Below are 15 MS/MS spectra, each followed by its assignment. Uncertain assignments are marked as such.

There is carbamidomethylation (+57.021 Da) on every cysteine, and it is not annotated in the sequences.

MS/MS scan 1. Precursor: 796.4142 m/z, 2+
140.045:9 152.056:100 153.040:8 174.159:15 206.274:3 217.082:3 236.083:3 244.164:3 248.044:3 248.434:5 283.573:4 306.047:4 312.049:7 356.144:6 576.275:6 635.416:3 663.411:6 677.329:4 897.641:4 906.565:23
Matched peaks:
- 217.08: b2
- 244.16: y2
- 906.57: y8
Likeliest peptide: SENPEEPPLILEPK
How sure: weak
Alternatives: none found

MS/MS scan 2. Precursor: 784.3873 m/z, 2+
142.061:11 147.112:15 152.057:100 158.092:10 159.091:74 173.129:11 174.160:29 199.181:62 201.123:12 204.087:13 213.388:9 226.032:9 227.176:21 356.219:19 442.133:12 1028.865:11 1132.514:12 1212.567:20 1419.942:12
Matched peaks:
- 147.11: y1
- 199.18: a2
- 227.18: b2
- 356.22: b3
- 1212.57: y10
Likeliest peptide: ILEICNLSGEYEK
How sure: strong
Alternatives: none found
PTMs: only the fixed ones | Mass error: +0.1 ppm | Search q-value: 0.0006 | From protein: Midasin (CELE_F55F10.1, L8E6W9) | Residues whose order the peaks leave open: I4-E12

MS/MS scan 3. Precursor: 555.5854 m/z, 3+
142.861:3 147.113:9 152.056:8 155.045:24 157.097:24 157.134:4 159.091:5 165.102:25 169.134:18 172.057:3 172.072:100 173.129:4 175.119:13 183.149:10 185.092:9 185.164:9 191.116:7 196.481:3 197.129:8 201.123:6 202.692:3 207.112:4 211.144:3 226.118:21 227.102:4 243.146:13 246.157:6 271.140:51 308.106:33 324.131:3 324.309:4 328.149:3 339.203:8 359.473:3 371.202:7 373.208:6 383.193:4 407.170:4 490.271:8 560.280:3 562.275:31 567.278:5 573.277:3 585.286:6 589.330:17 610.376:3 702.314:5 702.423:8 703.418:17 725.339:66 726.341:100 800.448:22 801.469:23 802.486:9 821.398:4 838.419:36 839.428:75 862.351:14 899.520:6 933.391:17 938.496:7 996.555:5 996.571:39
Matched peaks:
- 147.11: y1
- 157.10: a2
- 185.09: b2
- 371.20: y3
- 567.28: b6-H2O
- 573.28: y5
- 585.29: b6
- 702.31: y6
- 862.35: y7
- 933.39: y8
Likeliest peptide: SPETVAFACEAMHSK
How sure: strong
Alternatives: none found
PTMs: only the fixed ones | Mass error: +0.6 ppm | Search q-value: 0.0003 | From protein: Fatty acid synthase (fasn-1, P91871) | Residues whose order the peaks leave open: S1-P2, E3-A6, A11-M12, H13-S14

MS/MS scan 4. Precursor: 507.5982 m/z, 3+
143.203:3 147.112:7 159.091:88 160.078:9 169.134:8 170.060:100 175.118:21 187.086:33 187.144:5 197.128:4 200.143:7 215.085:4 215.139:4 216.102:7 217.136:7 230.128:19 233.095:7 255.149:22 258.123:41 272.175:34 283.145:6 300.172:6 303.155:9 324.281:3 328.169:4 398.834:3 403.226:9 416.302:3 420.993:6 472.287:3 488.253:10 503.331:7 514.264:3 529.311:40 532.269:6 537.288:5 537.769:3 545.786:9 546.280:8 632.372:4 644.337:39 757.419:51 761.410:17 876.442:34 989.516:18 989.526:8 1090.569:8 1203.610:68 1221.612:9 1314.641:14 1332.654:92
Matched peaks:
- 147.11: y1
- 159.09: W immonium
- 200.14: y3-NH3++
- 272.18: a2
- 300.17: b2
- 416.30: y3
- 503.33: y4
- 532.27: b4
- 545.79: y9++
- 632.37: y5
- 761.41: y6
- 876.44: y7
- 989.53: y8
- 1090.57: y9
- 1203.61: y10-H2O
- 1221.61: y10
Likeliest peptide: WLMTLDEESRLK
How sure: very strong
Alternatives: none found
PTMs: none | Mass error: +1.5 ppm | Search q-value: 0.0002 | From protein: Cyclin L homolog cyl-1 (cyl-1, G5EBX3) | Residues whose order the peaks leave open: W1-L2, R10-L11

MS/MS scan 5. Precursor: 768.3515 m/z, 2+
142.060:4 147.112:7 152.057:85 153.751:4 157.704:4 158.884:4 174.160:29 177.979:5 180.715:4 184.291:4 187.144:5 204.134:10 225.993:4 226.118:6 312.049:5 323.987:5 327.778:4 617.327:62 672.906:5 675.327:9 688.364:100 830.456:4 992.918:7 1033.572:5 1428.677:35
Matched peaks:
- 147.11: y1
- 204.13: y2
- 617.33: b5
- 688.36: b6
Likeliest peptide: KPEVYAM(+15.99)CAHEGK
How sure: strong
Alternatives: none found
PTMs: oxidation on M7 | Mass error: -1.6 ppm | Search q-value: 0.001 | From protein: Abnormal cell migration protein 18-like fibronectin type I domain-containing protein (CELE_ZC412.3, A0A1C3NSL5) | Residues whose order the peaks leave open: K1-Y5, M7-E11

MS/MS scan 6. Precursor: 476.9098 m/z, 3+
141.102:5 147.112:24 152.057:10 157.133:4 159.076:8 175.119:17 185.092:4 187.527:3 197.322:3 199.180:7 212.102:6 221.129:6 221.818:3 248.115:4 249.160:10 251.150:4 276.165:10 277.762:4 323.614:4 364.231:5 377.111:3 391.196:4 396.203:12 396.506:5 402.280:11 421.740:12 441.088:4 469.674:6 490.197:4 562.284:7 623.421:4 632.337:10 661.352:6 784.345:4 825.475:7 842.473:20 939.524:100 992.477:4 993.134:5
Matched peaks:
- 147.11: y1
- 377.11: int(CTD)
- 402.28: y3
- 421.74: y7++
- 490.20: b4
- 632.34: y5
- 842.47: y7
- 939.52: y8
Likeliest peptide: ICTDPPIDDVRK
How sure: strong
Alternatives: none found
PTMs: only the fixed ones | Mass error: -0.2 ppm | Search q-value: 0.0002 | From protein: DAF-15 (daf-15, Q68TI8) | Residues whose order the peaks leave open: I1-D4, P6-I7, V10-R11

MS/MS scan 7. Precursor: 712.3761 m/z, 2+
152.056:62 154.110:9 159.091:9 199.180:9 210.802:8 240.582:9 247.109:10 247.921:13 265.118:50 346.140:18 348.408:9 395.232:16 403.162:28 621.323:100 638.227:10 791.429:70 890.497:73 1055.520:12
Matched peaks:
- 265.12: a2
- 346.14: b3-H2O
- 395.23: y3
- 403.16: b4-H2O
- 621.32: y5
- 791.43: y7
- 890.50: y8
Likeliest peptide: EYAGIVGLPEFTK
How sure: strong
Alternatives: none found
PTMs: none | Mass error: -1.3 ppm | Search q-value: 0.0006 | From protein: Aspartate aminotransferase (got-2.2, Q17994) | Residues whose order the peaks leave open: E1-I5, G7-L8, P9-E10, F11-K13

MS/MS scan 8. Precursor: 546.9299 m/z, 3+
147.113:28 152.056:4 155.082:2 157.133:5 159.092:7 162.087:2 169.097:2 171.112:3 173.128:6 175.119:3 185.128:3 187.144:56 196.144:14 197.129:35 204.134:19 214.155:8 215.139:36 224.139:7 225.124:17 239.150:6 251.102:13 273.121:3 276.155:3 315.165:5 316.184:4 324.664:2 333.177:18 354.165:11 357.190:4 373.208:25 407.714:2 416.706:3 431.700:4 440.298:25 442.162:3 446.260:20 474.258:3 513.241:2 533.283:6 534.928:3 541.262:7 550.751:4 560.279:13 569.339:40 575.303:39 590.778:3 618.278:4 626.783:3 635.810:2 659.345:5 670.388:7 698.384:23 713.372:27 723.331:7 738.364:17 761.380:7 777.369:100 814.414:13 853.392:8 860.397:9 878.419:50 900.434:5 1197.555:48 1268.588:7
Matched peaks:
- 147.11: y1
- 159.09: W immonium
- 214.16: a2
- 224.14: b2-H2O
- 225.12: b2-NH3
- 276.16: y2
- 354.17: b3-NH3
- 373.21: y3
- 474.26: y4
- 550.75: y9++
- 575.30: y5
- 723.33: b7-H2O
- 761.38: y6
- 860.40: b8-H2O
- 1197.56: y10
- 1268.59: y11
Likeliest peptide: QLEAPSDHWTTPEK
How sure: very strong
Alternatives: none found
PTMs: none | Mass error: -0.4 ppm | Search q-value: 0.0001 | From protein: Eukaryotic translation initiation factor 3 subunit B (eif-3.B, Q9XWI6) | Residues whose order the peaks leave open: Q1-E3, S6-H8

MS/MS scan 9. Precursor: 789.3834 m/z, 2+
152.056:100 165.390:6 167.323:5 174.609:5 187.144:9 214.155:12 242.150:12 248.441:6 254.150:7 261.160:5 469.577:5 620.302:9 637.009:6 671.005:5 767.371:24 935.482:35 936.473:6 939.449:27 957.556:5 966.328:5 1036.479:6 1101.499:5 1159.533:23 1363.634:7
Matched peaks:
- 187.14: a2
- 254.15: b3-H2O
- 261.16: y2
- 620.30: y6
- 767.37: y7
- 939.45: y9
- 1159.53: y11
- 1363.63: y13
Likeliest peptide: ITGFGYTAFGNSTNK
How sure: strong
Alternatives: none found
PTMs: none | Mass error: +0.0 ppm | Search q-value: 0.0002 | From protein: ATP-dependent RNA helicase A (rha-1, Q22307) | Residues whose order the peaks leave open: I1-T2, G3-F4, G5-Y6, T7-A8, G10-T13, N14-K15

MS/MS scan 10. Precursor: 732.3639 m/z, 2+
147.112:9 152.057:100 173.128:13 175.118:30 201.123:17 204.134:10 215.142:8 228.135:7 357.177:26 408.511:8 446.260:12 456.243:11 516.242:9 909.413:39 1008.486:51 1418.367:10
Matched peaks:
- 175.12: y1
- 201.12: a2
- 228.14: int(QV)
- 357.18: b3
- 456.24: b4
- 516.24: y4
- 909.41: y7
- 1008.49: y8
Likeliest peptide: VEQVVYMVPEDR
How sure: strong
Alternatives: none found
PTMs: none | Mass error: +0.4 ppm | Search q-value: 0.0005 | From protein: Probable ATP-dependent RNA helicase DDX23 (ddx-23, Q95QN2) | Residues whose order the peaks leave open: V1-Q3, Y6-V8, P9-D11

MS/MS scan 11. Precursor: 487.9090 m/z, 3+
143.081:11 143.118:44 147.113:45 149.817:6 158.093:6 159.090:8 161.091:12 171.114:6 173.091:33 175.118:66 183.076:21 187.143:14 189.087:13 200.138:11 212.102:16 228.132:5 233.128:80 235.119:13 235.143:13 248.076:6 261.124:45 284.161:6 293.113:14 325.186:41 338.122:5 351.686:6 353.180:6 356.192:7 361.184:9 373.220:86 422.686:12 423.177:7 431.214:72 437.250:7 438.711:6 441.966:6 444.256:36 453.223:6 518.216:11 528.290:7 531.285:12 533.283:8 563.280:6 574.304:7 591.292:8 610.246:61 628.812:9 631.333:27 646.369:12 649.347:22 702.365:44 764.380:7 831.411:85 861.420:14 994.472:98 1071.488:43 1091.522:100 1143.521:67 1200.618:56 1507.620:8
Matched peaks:
- 158.09: y1-NH3
- 173.09: a2
- 175.12: y1
- 183.08: b2-H2O
- 351.69: y6++
- 353.18: b4-H2O
- 437.25: y3
- 574.30: y4
- 631.33: y5
- 702.37: y6
- 831.41: y7
- 994.47: y8
- 1091.52: y9
Likeliest peptide: EAGIPYEAGHYVR
How sure: very strong
Alternatives: none found
PTMs: none | Mass error: +0.2 ppm | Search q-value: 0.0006 | From protein: Homeobox domain-containing protein (ceh-100, Q7K714) | Residues whose order the peaks leave open: E1-I4, Y11-V12

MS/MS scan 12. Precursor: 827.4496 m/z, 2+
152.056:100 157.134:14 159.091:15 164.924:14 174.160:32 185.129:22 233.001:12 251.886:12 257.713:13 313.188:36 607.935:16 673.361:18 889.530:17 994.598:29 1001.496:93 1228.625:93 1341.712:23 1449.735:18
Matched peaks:
- 157.13: a2
- 185.13: b2
- 313.19: b3
- 673.36: y5
- 1001.50: y8
- 1228.63: y10
- 1341.71: y11
Likeliest peptide: ALQINIDNVLEQQR
How sure: strong
Alternatives: none found
PTMs: none | Mass error: +0.0 ppm | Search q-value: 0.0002 | From protein: Structural maintenance of chromosomes protein 3 (smc-3, B2FDA8) | Residues whose order the peaks leave open: A1-L2, N5-I6, D7-V9, L10-R14

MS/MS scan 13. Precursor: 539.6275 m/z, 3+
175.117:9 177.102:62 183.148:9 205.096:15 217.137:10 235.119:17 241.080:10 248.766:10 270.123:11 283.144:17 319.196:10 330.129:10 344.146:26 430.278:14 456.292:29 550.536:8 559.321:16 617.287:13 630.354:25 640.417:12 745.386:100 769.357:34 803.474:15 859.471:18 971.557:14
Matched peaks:
- 175.12: y1
- 217.14: a2
- 430.28: y4
- 559.32: y5
- 630.35: y6
- 859.47: y9
Likeliest peptide: MLTITTPASAAEIAAR
How sure: strong
Alternatives: none found
PTMs: none | Mass error: +0.2 ppm | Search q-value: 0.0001 | From protein: Cytosolic carboxypeptidase 1 (ccpp-1, O76373) | Residues whose order the peaks leave open: M1-P7, A8-A10, I13-A15

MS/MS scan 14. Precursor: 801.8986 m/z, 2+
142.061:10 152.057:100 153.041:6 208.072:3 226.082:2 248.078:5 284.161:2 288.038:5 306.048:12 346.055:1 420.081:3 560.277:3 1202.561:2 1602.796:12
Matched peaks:
- 1202.56: y11
- 1602.80: precursor
Likeliest peptide: NGTKLCISPESSGPR
How sure: weak
Alternatives: none found

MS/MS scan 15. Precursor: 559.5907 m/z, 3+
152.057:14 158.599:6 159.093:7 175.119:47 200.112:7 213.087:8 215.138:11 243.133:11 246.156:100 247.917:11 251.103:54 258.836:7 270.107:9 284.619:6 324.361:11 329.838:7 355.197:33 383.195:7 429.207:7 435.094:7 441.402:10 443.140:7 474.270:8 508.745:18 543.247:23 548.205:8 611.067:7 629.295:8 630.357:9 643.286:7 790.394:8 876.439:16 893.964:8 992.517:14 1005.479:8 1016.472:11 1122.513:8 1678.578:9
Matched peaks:
- 175.12: y1
- 251.10: a2
- 270.11: int(PDG)
- 383.20: int(PDGI)
- 474.27: y4
- 508.75: y9++
- 548.21: b5
- 630.36: y6
- 790.39: y7
- 1016.47: y9
Likeliest peptide: DYPDGIPECGVDALR
How sure: strong
Alternatives: none found
PTMs: only the fixed ones | Mass error: -0.5 ppm | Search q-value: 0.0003 | From protein: Valine--tRNA ligase (glp-4, Q9U1Q4) | Residues whose order the peaks leave open: D1-G5, P7-E8, G10-V11, D12-L14

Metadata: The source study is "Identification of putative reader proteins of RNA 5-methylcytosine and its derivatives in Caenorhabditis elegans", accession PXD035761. The sample comes from Caenorhabditis elegans. RNA pulldown study to find proteins that read 5-methylcytosine (m5C) and its oxidised derivatives (hm5C, hm5Cm, f5C) in C. elegans. Biotinylated RNA baits carrying modified cytosines in single-strand, double-strand and loop contexts were incubated with whole-worm lysates from gravid adults, with beads-only and unmodified-C baits as controls, in biological triplicate. Whole-worm lysate pulldown with biotinylated modified RNA baits; TCEP reduction, iodoacetamide alkylation, Lys-C/trypsin digestion, C18 desalting; nano RP-LC (50 cm EASY-Spray C18, 4 h gradient) on Q Exactive, DDA top-15 HCD; MaxQuant, iBAQ. The proteins had been digested by trypsin. Mass spectrometer: Q Exactive. Charge deconvolution was applied to those fragments whose charge was readable.